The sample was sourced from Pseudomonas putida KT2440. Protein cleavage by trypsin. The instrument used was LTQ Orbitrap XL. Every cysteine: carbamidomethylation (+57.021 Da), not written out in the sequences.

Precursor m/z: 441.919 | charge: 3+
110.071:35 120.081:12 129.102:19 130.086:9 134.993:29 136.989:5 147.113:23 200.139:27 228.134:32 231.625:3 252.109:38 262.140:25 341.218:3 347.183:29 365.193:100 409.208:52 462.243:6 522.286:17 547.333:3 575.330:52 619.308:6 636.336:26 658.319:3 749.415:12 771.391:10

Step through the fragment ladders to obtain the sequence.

The neutral mass is 1322.735 Da for the 3+ precursor at m/z 441.919.

For the y series, read from the C-terminus and start from water plus a proton (19.018):
y1 147.113: +128.095 = K
y2 262.140: +115.027 = D
y3 409.208: +147.068 = F
y4 522.286: +113.078 = L/I
y5 636.336: +114.050 = N
y6 749.415: +113.079 = L/I
From the final y ion to the whole peptide (MH+): 574.33 = residues not identified by this step

b ions in order from the N-terminus, measured from a proton (1.007):
b2 252.109: +251.102 = perhaps H + N (order unknown)
b3 365.193: +113.084 = L/I
b4 462.243: +97.050 = P
b5 575.330: +113.087 = L/I

Partial sequence: {251.102}LPLLNLFDK. Leu and Ile weigh the same, so both are written L.

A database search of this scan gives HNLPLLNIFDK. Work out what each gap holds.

- HN: calculated 251.102, observed 251.102
Total: 1322.735 Da calculated, 1322.735 Da from the precursor.

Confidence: confident
Peaks accounted for: 110.071 [immonium H], 120.081 [immonium F], 129.102 [y1-H2O], 130.086 [y1-NH3], 147.113 [y1], 200.139 [int NL-CO], 228.134 [int NL], 231.625 [b4^2], 252.109 [b2], 262.140 [y2], 341.218 [int LLN], 347.183 [b3-H2O], 365.193 [b3], 409.208 [y3], 462.243 [b4], 522.286 [y4], 547.333 [a5], 575.330 [b5], 619.308 [y5-NH3], 636.336 [y5], 749.415 [y6]